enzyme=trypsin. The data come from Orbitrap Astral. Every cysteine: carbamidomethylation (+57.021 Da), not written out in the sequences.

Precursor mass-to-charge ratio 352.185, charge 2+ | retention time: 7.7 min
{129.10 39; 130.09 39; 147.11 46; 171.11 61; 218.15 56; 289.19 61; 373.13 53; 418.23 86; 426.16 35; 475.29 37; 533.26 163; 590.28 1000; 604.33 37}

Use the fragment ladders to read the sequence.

Precursor m/z 352.185, charge 2+, neutral mass 702.355 Da.

The y ladder begins at 19.018 (water plus a proton) and is read from the C-terminus:
y1 147.11: +128.09 = K
y2 218.15: +71.04 = A
y3 289.19: +71.04 = A
y4 418.23: +129.04 = E
y5 533.26: +115.03 = D
y6 590.28: +57.02 = G
Subtracting the last y ion from MH+: 113.08 = L/I

Matched to IGDEAAK, 702.355 Da calc. The mass differences alone cannot distinguish L from I.

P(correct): 0.99
Annotated peaks: 147.11 y1; 218.15 y2; 289.19 y3; 418.23 y4; 533.26 y5; 590.28 y6; 171.11 b2; 129.10 y1-18; 130.09 y1-17; 373.13 int GDEA